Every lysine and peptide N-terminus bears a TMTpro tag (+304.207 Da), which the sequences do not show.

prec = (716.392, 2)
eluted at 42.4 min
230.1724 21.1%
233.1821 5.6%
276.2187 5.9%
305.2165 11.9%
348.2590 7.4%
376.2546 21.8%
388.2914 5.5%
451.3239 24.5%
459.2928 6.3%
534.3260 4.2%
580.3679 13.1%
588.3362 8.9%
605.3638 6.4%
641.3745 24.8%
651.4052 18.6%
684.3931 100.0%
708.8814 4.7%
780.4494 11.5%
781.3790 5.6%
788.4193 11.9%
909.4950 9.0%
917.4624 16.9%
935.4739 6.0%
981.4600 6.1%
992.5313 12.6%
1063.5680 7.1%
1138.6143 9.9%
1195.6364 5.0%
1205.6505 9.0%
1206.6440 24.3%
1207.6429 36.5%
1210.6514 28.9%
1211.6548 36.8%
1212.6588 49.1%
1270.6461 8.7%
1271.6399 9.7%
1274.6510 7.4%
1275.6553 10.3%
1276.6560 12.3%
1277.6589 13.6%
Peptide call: AM[Oxidation]EEAEK
Confidence: 99%
PTMs: oxidation on M2 | Calculated monoisotopic mass: 1430.7572 Da | Explained intensity: 45% | Bond coverage: 6 of 6 | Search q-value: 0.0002 | Protein: Voltage-dependent calcium channel beta subunit-associated regulatory protein (Cbarp, Q66L44) | Taxon: Mus musculus | Residues the ladder does not order: none
Assignments:
230.1724 21.1% <none>
233.1821 5.6% <none>
276.2187 5.9% <none>
305.2165 11.9% <tag ion>
348.2590 7.4% <a1>
376.2546 21.8% <b1>
388.2914 5.5% <none>
451.3239 24.5% <y1>
459.2928 6.3% <b2-64>
534.3260 4.2% <none>
580.3679 13.1% <y2>
588.3362 8.9% <b3-64>
605.3638 6.4% <none>
641.3745 24.8% <none>
651.4052 18.6% <y3>
684.3931 100.0% <precursor-64(2+)>
708.8814 4.7% <none>
780.4494 11.5% <y4>
781.3790 5.6% <b4>
788.4193 11.9% <b5-64>
909.4950 9.0% <y5>
917.4624 16.9% <b6-64>
935.4739 6.0% <none>
981.4600 6.1% <b6>
992.5313 12.6% <y6-64>
1063.5680 7.1% <none>
1138.6143 9.9% <none>
1195.6364 5.0% <none>
1205.6505 9.0% <none>
1206.6440 24.3% <none>
1207.6429 36.5% <none>
1210.6514 28.9% <none>
1211.6548 36.8% <none>
1212.6588 49.1% <none>
1270.6461 8.7% <none>
1271.6399 9.7% <none>
1274.6510 7.4% <none>
1275.6553 10.3% <none>
1276.6560 12.3% <none>
1277.6589 13.6% <none>

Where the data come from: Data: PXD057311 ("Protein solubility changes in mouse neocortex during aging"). Sample from Mus musculus. The study examines how protein solubility changes in mouse neocortex during aging, profiling the insoluble proteome (insolubilome) as a readout of proteostasis. Neocortex tissue fractions from mice of different ages were labelled with 18-plex TMT, pooled and fractionated, so every run contains all conditions. Sample details: run type: fraction series; material: neocortex; fraction: basic pH fraction 42. The proteins had been digested by trypsin. Recorded with HCD fragmentation (instrument: Orbitrap Exploris 480).